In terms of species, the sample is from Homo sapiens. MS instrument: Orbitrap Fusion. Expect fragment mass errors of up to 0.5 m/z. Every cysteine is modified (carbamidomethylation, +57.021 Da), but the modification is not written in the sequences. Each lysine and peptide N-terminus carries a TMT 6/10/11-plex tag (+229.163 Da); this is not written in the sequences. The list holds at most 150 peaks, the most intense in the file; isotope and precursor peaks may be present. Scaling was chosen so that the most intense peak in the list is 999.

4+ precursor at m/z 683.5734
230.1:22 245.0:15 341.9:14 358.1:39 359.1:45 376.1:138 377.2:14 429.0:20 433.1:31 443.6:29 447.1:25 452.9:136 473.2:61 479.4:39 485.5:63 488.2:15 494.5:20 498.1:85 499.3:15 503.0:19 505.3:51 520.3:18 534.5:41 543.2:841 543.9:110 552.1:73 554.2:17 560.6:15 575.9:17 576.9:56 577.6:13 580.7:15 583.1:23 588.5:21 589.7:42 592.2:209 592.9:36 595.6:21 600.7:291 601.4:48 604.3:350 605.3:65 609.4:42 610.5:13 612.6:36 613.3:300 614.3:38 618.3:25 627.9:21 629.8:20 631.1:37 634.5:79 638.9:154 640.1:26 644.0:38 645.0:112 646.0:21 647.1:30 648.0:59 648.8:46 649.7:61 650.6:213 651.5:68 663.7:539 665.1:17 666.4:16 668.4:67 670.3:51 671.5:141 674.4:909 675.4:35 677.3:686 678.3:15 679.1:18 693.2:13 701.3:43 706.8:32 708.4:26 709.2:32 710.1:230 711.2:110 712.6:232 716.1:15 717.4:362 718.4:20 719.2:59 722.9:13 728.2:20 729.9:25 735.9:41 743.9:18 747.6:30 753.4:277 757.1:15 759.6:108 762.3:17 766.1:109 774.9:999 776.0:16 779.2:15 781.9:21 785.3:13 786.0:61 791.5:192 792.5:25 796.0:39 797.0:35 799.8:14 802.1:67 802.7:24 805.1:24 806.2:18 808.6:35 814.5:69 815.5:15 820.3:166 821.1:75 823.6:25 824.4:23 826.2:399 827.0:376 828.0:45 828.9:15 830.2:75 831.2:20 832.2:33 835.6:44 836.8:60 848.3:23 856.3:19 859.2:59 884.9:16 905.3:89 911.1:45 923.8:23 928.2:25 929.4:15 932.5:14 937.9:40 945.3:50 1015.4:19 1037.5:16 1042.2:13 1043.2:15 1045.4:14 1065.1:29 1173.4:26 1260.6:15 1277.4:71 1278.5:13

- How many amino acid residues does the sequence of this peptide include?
  It has 19 residues.

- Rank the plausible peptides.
  1) QAS[Phospho]DKDDRPFQGEDVENSR, almost certain

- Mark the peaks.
  376.1: y3, 505.3: y4, 604.3: y5, 719.2: y6, 848.3: y7, 905.3: y8, 1277.4: y11, 717.4: y12²⁺, 774.9: y13²⁺, 674.4: y15³⁺, 712.6: y16³⁺, 592.2: b6²⁺, 710.1: b14³⁺, 701.3: y6-H2O, 766.1: y13-H2O²⁺, 759.6: y18-H3PO4³⁺, 498.1: b3-H3PO4, 613.3: b4-H3PO4, 543.2: b6-H3PO4²⁺, 600.7: b7-H3PO4²⁺, 677.3: b14-H3PO4³⁺, 753.4: b16-H3PO4³⁺, 791.5: b17-H3PO4³⁺, 377.2: y3 M+1, 499.3: b3-H3PO4 M+1, 605.3: y5 M+1, 614.3: b4-H3PO4 M+1, 1278.5: y11 M+1

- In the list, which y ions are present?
  y3, y4, y5, y6, y7, y8, y11, y12, y13, y15 and y16.

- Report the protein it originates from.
  Afadin (AFDN, P55196), residues 179 to 197.